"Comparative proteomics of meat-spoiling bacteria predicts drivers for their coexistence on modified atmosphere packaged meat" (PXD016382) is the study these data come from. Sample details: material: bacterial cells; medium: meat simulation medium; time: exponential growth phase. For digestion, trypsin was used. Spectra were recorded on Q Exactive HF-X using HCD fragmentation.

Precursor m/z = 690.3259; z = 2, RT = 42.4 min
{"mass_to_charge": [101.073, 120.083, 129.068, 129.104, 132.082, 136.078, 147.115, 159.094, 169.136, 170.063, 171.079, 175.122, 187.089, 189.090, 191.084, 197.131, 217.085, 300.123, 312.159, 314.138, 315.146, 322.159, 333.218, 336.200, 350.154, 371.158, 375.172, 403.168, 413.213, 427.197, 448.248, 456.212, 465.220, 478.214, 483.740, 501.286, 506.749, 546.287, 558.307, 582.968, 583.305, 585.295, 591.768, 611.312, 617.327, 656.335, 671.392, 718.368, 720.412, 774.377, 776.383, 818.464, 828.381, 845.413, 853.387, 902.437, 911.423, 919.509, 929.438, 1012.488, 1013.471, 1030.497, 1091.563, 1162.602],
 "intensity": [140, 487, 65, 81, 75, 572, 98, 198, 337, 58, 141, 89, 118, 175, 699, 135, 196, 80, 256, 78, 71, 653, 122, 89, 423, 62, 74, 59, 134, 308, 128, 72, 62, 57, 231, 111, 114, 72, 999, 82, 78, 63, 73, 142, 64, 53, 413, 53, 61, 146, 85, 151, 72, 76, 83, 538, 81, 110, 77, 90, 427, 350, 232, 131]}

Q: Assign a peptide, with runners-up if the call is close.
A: YWQGAYYDSVK - firm

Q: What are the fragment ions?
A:
a2 322.159
imm(Y) 136.078
y8 902.437
y9-NH3 1013.471
b2 350.154
y9 1030.497
imm(W) 159.094
y6 774.377
y5 611.312
imm(Q) 101.073
y4 448.248
y3 333.218
y9-H2O++ 506.749
y1 147.115
y9-H2O 1012.488
y1-H2O 129.104
y7 845.413
y7-NH3 828.381
b3 478.214